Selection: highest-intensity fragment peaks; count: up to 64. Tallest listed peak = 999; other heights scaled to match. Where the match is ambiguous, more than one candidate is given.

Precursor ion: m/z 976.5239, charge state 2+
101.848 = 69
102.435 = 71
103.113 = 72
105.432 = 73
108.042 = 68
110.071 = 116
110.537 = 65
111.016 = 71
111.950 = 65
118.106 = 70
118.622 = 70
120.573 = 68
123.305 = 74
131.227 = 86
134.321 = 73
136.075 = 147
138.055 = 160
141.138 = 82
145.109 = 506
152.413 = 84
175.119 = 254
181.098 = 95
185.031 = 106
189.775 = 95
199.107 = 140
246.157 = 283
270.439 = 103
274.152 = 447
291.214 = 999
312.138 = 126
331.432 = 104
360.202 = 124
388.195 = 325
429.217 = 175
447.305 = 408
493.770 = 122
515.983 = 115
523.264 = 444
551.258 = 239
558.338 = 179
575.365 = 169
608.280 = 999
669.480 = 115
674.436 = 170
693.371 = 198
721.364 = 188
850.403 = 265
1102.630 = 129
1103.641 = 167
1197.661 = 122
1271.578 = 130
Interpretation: (itraq4)-ENYGIEPTMVVQGVK(itraq4)
Confidence: 99%
Runners-up: nothing close
PTMs: an iTRAQ 4-plex tag on the N-terminus and an iTRAQ 4-plex tag on K15 | Molecular formula: C81[13C]6H142N20[15N]2O26S | Calculated mass: 1951.0328 Da | Precursor mass error: +0.2 ppm | Share of listed intensity explained: 68% | Bonds covered: 10 of 14 | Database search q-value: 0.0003 | Species: Mus musculus | Residues whose order the peaks leave open: P7-V10, G13-V14
Assigned peaks:
101.848 = 69 [unknown]
102.435 = 71 [unknown]
103.113 = 72 [unknown]
105.432 = 73 [unknown]
108.042 = 68 [unknown]
110.071 = 116 [unknown]
110.537 = 65 [unknown]
111.016 = 71 [unknown]
111.950 = 65 [unknown]
118.106 = 70 [unknown]
118.622 = 70 [unknown]
120.573 = 68 [unknown]
123.305 = 74 [unknown]
131.227 = 86 [unknown]
134.321 = 73 [unknown]
136.075 = 147 [immonium Y]
138.055 = 160 [unknown]
141.138 = 82 [unknown]
145.109 = 506 [whole tag]
152.413 = 84 [unknown]
175.119 = 254 [unknown]
181.098 = 95 [int PT-H2O]
185.031 = 106 [unknown]
189.775 = 95 [unknown]
199.107 = 140 [int PT]
246.157 = 283 [a1]
270.439 = 103 [unknown]
274.152 = 447 [b1]
291.214 = 999 [y1]
312.138 = 126 [unknown]
331.432 = 104 [unknown]
360.202 = 124 [a2]
388.195 = 325 [b2]
429.217 = 175 [int PTMV]
447.305 = 408 [y3]
493.770 = 122 [unknown]
515.983 = 115 [unknown]
523.264 = 444 [a3]
551.258 = 239 [b3]
558.338 = 179 [y4-NH3]
575.365 = 169 [y4]
608.280 = 999 [b4]
669.480 = 115 [unknown]
674.436 = 170 [y5]
693.371 = 198 [a5]
721.364 = 188 [b5]
850.403 = 265 [b6]
1102.630 = 129 [unknown]
1103.641 = 167 [unknown]
1197.661 = 122 [unknown]
1271.578 = 130 [unknown]

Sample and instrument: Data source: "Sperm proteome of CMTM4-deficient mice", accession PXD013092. This one is from Mus musculus. The sample: material: sperm; itraq mix: Cmtm4 knockout and wild type. Digestion of the proteins employed trypsin. MS/MS acquired on Q Exactive.